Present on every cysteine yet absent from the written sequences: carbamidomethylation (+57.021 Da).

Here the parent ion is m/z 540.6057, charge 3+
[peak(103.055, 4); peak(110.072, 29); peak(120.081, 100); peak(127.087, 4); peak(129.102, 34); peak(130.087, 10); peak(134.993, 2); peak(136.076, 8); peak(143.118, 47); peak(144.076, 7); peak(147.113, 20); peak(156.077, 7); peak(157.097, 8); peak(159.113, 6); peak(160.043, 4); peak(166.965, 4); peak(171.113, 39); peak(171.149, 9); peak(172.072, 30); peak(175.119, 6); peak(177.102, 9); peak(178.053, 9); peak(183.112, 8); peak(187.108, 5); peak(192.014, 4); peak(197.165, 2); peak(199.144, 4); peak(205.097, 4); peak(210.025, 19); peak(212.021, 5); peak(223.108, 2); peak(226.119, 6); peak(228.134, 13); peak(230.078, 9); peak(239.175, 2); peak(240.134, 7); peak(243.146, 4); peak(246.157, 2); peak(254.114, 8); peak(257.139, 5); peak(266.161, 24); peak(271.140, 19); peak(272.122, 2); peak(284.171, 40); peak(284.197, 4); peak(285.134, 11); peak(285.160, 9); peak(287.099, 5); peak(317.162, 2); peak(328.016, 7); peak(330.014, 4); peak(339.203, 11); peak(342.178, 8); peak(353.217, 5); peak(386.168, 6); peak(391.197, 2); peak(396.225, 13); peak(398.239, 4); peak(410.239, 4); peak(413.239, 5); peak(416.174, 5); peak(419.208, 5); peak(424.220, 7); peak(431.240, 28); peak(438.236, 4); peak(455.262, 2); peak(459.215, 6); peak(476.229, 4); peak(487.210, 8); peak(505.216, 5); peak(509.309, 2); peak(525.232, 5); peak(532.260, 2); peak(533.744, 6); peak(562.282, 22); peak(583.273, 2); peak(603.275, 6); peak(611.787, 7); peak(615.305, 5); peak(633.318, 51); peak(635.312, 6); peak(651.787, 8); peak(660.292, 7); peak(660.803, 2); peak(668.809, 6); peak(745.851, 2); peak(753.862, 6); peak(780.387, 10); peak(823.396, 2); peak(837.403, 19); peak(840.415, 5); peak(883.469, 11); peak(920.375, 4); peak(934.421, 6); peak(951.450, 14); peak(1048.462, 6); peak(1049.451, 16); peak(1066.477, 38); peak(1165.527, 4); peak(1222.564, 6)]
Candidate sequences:
  LGLNGVDNGFAMFHK (confidence 99%)
Chemical formula: C73H110N20O20S
Theoretical neutral mass: 1618.7926 Da
Precursor error: +1.6 ppm
Backbone bonds with an ion: 14 of 14
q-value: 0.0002
Source protein: Acyl-coenzyme A oxidase (ACOX3, A0ABI7Z2U2)
Residues: 251-265
Taxon: Felis catus
Precursor neutral mass: 1618.795 Da
Stretches of unproven order: none
What each peak is: imm(H) at 110.072, imm(F) at 120.081, y1-H2O at 129.102, y1-NH3 at 130.087, a2 at 143.118, internal-NG-CO at 144.076, y1 at 147.113, internal-GV at 157.097, b2 at 171.113, internal-NG at 172.072, internal-GF-CO at 177.102, internal-GF at 205.097, internal-LN at 228.134, internal-DN at 230.078, internal-FH-CO at 257.139, y2-H2O at 266.161, internal-NGV at 271.140, internal-GVD at 272.122, y2 at 284.171, b3 at 284.197, internal-FH at 285.134, internal-DNG at 287.099, y5++ at 317.162, internal-GLNG at 342.178, internal-NGVD at 386.168, b4 at 398.239, internal-MFH at 416.174, y7++ at 419.208, y3 at 431.240, b5-NH3 at 438.236, b5 at 455.262, y8++ at 476.229, internal-AMFH at 487.210, y9-NH3++ at 525.232, y9++ at 533.744, y4 at 562.282, y10++ at 583.273, y11-NH3++ at 603.275, y11++ at 611.787, y5 at 633.318, y12-NH3++ at 660.292, y12++ at 668.809, y14++ at 753.862, y6 at 780.387, b9-NH3 at 823.396, y7 at 837.403, b9 at 840.415, y8-NH3 at 934.421, y8 at 951.450, y9-H2O at 1048.462, y9-NH3 at 1049.451, y9 at 1066.477, y11 at 1222.564

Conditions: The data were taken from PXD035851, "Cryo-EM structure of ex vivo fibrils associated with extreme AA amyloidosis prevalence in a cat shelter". The specimen is from Felis catus. AA amyloid fibrils were extracted post-mortem from the kidney of a domestic short hair cat that died of renal failure in a shelter with high AA amyloidosis prevalence. The fibril extract was analysed by cryo-EM for structure and by LC-MS/MS to identify the fibril protein (serum amyloid A). There is a single proteomics run and no comparison groups. Sample conditions: strain: domestic short hair; material: kidney; health: AA amyloidosis with renal failure; setting: animal shelter. Peptides were produced with trypsin as the protease. Fragmentation by HCD; spectra measured on Q Exactive.